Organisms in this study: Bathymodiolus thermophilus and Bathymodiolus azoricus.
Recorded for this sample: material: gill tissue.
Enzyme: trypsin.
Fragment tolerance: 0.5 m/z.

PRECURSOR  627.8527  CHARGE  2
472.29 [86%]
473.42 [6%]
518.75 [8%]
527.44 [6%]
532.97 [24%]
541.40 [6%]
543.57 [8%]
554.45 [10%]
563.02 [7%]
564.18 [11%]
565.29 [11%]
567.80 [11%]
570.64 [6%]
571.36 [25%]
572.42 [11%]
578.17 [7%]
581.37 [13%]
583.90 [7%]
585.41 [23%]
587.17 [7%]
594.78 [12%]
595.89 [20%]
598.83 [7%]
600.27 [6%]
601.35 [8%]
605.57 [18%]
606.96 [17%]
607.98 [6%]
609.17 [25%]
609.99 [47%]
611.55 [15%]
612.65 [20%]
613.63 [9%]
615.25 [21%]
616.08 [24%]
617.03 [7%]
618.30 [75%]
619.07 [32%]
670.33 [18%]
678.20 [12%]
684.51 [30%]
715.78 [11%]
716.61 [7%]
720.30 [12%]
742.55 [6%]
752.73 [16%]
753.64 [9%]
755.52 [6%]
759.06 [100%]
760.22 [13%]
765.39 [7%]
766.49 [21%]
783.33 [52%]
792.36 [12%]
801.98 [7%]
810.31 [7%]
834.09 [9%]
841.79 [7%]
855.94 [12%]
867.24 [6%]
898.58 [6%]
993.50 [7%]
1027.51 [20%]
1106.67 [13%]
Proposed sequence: INEDVVIPLDK (confidence 0.99)
Precursor error: +3.3 ppm | Bond coverage: 5 of 10 | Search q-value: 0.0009
Labelled peaks:
472.29: y_4 or b_4
571.36: b_5 or y_10²⁺
585.41: y_5
670.33: b_6
684.51: y_6
755.52: a_7
766.49: b_7-NH3 or y_7-NH3
783.33: y_7 or b_7
898.58: y_8
993.50: b_9
1027.51: y_9